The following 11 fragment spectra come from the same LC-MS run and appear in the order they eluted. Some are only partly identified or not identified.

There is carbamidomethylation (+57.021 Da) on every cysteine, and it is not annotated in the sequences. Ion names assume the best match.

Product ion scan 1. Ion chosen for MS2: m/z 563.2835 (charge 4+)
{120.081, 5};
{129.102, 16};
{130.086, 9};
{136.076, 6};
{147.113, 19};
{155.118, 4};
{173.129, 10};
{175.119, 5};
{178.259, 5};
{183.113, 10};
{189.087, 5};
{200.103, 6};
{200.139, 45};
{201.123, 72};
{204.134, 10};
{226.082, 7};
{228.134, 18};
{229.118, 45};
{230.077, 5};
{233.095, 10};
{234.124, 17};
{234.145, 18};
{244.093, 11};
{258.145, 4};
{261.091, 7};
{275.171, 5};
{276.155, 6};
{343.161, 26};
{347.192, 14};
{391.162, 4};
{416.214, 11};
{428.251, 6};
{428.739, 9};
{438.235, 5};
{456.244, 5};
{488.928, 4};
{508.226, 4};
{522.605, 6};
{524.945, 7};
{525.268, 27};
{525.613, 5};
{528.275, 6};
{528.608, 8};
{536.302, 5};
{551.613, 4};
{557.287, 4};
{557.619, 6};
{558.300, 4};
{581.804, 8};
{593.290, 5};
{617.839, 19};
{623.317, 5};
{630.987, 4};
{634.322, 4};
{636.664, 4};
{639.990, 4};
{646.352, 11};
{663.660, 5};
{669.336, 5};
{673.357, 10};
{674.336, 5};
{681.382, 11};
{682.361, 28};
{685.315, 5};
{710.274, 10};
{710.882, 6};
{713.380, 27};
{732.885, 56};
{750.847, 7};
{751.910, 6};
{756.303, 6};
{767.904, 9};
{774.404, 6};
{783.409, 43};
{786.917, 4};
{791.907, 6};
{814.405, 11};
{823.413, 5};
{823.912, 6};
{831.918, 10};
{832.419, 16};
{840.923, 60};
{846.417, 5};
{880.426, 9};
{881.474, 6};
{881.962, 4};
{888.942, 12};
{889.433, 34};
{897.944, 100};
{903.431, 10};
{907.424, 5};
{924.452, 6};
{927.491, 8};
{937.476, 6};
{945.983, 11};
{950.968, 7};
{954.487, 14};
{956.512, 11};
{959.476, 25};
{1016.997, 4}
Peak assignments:
m/z 897.944: y16++
m/z 201.123: a2+
m/z 229.118: b2+
m/z 783.409: y14++
m/z 889.433: y16-NH3++
m/z 343.161: b3+
m/z 147.113: y1+
m/z 129.102: y1-H2O+
m/z 832.419: y15-NH3++ isotope
m/z 954.487: y17++
m/z 888.942: y16-H2O++
m/z 831.918: y15-NH3++
m/z 130.086: y1-NH3+
m/z 428.251: a4+
m/z 774.404: y14-H2O++
m/z 136.076: imm. Y
m/z 438.235: b4-H2O+
m/z 685.315: b6+
m/z 456.244: b4+
m/z 120.081: imm. F
m/z 669.336: y12-H2O++
Match: DLNLDNLPTDNNGFVQYGLK
Assignment confidence: 0.30

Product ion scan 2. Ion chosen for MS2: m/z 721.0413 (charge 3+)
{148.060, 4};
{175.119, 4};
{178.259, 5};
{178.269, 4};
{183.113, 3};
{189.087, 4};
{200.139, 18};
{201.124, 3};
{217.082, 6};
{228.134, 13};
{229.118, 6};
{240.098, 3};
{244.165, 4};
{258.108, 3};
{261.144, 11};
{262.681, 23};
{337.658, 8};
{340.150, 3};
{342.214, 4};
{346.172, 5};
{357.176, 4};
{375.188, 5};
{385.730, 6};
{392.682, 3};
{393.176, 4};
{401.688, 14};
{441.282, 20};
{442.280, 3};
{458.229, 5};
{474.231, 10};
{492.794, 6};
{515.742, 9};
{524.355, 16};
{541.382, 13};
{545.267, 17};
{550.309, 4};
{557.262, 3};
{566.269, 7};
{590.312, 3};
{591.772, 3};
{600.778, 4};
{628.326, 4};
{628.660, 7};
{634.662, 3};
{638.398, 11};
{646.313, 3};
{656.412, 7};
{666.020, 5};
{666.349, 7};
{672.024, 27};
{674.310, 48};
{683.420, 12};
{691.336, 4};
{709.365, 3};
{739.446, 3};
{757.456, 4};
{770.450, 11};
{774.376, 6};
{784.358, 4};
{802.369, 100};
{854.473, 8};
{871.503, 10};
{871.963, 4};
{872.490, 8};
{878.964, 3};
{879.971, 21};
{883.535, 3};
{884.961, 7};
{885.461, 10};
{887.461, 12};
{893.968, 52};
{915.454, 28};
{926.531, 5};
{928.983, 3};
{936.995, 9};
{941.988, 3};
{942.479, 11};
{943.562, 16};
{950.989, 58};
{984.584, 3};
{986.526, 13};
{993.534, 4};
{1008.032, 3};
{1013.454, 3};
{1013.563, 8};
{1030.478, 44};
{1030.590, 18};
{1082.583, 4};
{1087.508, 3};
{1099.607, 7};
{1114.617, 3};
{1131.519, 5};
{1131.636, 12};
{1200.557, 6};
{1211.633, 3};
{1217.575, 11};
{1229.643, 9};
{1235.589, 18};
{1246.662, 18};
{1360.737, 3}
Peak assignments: none made
Match: unidentified

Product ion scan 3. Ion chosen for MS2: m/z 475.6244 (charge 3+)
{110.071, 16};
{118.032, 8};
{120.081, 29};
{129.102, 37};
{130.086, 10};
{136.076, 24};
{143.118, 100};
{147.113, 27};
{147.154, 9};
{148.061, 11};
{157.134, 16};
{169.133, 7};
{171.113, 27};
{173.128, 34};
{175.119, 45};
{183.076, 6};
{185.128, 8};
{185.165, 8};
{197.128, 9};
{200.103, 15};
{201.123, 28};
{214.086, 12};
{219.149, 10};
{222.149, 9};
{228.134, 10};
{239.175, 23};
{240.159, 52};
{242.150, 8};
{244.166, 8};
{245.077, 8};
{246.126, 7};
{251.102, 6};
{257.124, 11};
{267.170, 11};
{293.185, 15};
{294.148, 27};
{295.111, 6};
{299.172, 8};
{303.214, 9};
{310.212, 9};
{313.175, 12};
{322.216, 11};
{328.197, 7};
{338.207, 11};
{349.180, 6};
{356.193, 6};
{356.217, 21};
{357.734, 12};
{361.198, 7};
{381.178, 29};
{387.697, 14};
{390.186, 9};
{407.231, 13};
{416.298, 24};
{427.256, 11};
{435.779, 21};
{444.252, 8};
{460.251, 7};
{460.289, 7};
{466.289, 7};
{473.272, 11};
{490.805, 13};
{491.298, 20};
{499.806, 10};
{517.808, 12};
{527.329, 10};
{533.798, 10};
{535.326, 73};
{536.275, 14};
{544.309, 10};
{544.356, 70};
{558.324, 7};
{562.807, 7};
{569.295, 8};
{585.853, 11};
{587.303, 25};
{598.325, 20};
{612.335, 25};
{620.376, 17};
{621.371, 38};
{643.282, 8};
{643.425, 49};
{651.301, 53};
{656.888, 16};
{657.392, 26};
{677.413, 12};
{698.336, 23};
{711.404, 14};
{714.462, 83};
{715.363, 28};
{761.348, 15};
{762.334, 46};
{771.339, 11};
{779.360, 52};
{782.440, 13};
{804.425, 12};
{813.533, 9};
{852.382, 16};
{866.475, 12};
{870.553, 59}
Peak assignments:
m/z 714.462: y6+
m/z 643.425: y5+
m/z 129.102: y1-H2O+
m/z 147.113: y1+
m/z 711.404: b7+
m/z 782.440: b8+
m/z 357.734: y6++
m/z 517.808: b10-NH3++
m/z 322.216: y5++
m/z 130.086: y1-NH3+
m/z 197.128: b2-H2O+
m/z 244.166: y4++
Match: TLPLASQARILNK
Assignment confidence: 0.25

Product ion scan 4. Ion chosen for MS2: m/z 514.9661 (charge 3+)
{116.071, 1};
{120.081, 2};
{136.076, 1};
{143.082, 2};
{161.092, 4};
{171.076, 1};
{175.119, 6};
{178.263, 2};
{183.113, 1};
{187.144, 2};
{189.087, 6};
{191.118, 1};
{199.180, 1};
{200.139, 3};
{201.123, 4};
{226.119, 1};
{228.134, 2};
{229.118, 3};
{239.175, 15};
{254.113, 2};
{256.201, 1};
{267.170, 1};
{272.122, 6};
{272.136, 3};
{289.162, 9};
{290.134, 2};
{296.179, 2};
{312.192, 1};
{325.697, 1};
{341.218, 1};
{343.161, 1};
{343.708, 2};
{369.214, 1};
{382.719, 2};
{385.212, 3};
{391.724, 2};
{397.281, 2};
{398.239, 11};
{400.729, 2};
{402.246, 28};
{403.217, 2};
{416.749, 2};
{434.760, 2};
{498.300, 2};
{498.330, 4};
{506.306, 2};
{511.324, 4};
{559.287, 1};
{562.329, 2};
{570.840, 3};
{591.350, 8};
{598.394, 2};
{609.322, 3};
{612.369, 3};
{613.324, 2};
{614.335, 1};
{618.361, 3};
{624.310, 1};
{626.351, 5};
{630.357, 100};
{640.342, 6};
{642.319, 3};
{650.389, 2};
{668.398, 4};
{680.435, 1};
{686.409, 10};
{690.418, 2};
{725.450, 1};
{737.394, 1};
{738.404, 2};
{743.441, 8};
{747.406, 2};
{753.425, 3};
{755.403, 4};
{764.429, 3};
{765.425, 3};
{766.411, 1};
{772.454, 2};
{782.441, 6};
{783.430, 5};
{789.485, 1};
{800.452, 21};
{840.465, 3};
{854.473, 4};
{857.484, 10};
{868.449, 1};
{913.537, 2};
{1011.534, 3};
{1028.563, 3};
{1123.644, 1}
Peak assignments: none made
Match: unidentified

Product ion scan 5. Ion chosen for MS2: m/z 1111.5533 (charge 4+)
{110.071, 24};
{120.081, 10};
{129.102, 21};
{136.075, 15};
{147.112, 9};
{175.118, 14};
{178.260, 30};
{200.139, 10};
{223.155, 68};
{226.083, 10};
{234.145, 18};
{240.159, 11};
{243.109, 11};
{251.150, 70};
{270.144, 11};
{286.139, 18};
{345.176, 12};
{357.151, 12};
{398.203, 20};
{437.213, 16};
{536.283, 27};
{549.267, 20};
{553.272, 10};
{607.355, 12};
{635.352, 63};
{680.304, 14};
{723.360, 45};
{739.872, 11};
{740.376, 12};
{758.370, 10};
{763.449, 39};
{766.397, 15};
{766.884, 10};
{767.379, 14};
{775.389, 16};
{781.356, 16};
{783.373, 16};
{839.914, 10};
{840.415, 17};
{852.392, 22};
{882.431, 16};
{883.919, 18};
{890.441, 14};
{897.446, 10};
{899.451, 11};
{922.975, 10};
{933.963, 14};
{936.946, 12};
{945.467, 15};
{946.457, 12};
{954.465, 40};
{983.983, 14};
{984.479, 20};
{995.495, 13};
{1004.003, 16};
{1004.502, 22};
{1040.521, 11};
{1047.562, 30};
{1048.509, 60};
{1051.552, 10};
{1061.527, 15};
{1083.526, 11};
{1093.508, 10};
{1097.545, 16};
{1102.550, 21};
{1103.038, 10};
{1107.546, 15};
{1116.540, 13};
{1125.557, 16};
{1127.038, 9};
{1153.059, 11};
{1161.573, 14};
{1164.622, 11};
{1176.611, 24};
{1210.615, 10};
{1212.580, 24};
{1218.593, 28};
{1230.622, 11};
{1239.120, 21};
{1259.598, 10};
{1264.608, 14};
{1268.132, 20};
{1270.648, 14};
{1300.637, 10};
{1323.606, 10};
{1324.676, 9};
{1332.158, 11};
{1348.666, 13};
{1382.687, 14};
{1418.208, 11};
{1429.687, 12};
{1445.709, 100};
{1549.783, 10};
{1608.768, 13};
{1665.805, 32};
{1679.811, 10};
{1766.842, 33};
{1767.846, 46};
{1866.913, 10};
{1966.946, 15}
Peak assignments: none made
Match: unassigned

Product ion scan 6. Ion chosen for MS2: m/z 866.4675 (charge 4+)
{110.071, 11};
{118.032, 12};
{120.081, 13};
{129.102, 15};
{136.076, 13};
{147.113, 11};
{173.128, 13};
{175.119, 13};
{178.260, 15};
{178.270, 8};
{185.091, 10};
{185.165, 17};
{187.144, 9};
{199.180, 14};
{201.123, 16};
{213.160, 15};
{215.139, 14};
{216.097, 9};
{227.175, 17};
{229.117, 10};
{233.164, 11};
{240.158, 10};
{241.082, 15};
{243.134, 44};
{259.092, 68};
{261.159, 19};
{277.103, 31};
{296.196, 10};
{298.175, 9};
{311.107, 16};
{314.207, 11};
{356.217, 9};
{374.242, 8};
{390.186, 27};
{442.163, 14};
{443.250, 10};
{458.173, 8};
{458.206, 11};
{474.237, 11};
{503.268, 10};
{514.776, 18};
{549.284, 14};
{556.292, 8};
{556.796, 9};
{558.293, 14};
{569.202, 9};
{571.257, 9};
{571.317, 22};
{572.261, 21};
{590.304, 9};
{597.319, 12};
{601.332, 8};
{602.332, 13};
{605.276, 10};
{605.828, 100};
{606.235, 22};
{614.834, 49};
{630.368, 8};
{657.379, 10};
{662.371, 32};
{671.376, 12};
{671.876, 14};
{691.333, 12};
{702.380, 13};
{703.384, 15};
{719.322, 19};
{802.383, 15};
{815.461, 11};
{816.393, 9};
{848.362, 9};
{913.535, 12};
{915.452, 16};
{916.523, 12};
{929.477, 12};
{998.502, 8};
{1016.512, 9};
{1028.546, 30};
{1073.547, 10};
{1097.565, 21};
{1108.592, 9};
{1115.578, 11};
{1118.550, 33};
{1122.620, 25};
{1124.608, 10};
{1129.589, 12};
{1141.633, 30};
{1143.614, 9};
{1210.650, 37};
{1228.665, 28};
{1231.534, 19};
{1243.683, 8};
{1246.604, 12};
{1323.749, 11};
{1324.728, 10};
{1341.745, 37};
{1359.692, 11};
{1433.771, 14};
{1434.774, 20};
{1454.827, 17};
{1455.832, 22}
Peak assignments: none made
Match: no reliable match

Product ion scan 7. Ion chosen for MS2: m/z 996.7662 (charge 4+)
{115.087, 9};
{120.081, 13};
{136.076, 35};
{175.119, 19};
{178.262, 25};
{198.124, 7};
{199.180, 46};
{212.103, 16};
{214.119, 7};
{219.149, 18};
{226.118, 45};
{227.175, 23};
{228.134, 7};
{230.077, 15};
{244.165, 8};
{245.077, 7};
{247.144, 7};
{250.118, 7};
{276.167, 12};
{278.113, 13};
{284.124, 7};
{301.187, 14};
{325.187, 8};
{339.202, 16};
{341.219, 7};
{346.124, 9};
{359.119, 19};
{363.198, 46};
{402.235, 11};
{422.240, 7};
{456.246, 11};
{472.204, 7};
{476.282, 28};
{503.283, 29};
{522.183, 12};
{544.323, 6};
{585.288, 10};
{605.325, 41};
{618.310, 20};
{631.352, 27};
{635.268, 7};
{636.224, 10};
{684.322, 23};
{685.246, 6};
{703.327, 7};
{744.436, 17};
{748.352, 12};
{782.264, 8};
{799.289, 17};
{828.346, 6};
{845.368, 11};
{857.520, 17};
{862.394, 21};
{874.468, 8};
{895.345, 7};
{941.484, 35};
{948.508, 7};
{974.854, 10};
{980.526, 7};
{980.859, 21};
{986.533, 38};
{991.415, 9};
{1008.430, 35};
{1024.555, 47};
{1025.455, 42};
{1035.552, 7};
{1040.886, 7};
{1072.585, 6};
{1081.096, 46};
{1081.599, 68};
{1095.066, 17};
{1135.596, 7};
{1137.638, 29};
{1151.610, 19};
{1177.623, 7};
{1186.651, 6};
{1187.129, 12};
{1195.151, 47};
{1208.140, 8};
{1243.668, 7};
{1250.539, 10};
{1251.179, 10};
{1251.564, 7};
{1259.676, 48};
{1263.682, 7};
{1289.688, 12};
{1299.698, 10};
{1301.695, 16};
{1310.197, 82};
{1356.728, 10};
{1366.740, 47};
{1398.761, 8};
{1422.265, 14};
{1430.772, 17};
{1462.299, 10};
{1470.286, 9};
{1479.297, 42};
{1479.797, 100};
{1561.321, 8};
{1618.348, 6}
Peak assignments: none made
Match: not identified

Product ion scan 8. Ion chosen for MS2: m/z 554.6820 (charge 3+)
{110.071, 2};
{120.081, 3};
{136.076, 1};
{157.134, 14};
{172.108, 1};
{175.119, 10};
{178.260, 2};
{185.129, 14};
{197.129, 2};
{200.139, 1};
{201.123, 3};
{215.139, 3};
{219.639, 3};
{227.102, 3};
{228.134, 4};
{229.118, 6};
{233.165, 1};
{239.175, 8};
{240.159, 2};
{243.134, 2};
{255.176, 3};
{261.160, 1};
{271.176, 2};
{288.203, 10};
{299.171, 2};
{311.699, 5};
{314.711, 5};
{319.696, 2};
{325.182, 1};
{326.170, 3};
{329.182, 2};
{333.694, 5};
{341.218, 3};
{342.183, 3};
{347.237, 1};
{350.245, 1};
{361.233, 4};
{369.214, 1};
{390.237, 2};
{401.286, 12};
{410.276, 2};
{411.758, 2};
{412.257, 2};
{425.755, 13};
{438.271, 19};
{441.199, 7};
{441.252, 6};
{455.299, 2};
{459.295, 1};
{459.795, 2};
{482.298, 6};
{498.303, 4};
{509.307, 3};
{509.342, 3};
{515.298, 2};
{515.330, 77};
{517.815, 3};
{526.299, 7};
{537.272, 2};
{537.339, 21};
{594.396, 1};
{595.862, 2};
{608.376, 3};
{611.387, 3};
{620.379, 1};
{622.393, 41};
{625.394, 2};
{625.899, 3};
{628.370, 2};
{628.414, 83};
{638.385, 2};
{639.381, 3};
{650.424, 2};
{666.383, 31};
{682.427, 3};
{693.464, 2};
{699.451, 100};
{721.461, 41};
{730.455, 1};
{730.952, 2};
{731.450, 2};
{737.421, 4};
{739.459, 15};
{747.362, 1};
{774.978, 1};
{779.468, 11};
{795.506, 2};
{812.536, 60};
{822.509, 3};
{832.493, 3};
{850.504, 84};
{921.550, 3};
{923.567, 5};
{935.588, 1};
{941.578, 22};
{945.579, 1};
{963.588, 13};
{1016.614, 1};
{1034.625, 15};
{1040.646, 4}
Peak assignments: none made
Match: not identified

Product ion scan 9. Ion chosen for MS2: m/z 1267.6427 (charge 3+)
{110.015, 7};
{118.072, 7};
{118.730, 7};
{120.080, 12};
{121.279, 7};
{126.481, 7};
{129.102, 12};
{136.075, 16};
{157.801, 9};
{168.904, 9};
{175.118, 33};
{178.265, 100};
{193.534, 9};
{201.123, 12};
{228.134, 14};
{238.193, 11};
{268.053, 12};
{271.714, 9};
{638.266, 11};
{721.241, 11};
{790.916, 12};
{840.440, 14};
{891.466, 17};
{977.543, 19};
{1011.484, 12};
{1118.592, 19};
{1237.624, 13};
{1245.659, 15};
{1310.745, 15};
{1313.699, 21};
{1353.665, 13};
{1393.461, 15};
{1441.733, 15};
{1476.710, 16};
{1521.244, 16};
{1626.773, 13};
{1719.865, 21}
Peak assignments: none made
Match: none found

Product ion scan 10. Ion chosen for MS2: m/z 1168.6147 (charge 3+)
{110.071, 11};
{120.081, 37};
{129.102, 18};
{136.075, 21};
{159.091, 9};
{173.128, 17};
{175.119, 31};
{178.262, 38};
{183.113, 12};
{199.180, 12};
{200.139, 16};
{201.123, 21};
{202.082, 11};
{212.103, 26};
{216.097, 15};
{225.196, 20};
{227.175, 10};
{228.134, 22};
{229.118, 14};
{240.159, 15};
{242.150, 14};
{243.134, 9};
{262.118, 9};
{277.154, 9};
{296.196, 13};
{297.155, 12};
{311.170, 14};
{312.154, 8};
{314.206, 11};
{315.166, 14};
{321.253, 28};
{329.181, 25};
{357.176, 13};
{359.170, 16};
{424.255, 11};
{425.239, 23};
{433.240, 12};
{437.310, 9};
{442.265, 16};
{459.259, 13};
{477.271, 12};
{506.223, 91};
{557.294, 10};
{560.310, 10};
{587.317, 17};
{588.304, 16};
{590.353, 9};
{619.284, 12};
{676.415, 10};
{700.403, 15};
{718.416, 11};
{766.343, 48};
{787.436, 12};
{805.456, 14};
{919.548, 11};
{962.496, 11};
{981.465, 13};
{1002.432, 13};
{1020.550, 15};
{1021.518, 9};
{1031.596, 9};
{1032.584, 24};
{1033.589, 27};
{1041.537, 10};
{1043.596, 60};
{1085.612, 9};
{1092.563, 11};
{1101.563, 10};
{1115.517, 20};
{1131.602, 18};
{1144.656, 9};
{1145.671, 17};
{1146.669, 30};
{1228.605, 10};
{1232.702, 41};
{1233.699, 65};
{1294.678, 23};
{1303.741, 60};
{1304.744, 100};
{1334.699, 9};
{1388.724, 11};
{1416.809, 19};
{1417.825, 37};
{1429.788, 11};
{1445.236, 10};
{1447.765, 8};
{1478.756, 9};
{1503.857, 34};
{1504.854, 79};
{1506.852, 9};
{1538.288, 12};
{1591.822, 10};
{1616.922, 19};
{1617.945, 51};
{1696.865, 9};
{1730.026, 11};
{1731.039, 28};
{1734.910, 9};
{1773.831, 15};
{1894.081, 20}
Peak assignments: none made
Match: not identified

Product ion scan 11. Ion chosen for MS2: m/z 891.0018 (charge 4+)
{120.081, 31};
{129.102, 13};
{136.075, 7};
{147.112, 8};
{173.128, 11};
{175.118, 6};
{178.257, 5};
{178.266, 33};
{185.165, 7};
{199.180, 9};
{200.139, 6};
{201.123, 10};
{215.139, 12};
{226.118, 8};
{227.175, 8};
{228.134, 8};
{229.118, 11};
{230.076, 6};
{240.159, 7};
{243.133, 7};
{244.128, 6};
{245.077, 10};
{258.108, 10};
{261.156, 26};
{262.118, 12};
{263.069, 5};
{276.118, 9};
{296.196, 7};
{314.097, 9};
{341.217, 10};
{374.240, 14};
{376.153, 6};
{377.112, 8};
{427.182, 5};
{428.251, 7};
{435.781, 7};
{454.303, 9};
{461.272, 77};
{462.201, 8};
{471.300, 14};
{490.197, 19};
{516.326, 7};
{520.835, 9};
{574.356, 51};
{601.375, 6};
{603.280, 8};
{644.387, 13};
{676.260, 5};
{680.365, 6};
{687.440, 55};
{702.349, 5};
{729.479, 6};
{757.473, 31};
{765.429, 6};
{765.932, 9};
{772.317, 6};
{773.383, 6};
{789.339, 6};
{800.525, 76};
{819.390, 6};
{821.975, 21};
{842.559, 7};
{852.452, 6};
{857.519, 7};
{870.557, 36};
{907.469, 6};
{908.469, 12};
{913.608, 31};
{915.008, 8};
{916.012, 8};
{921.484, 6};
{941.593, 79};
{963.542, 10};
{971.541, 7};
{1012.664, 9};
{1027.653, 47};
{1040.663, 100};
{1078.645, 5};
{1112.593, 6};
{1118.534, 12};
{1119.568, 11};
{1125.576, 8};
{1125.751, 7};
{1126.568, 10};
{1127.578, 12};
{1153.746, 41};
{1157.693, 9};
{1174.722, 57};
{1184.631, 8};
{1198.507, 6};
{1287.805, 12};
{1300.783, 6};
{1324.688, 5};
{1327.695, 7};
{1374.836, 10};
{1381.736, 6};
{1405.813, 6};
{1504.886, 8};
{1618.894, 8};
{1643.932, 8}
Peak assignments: none made
Match: no confident match

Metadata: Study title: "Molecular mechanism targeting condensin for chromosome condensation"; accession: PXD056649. The material is from Saccharomyces cerevisiae. Sample details: material: recombinant full-length Sgo1 with condensin holo-complex; treatment: BS3 crosslinking; extract: gel band, GluC then trypsin digest. Proteolysis was carried out with trypsin. What were the spectra measured on? Orbitrap Fusion Lumos.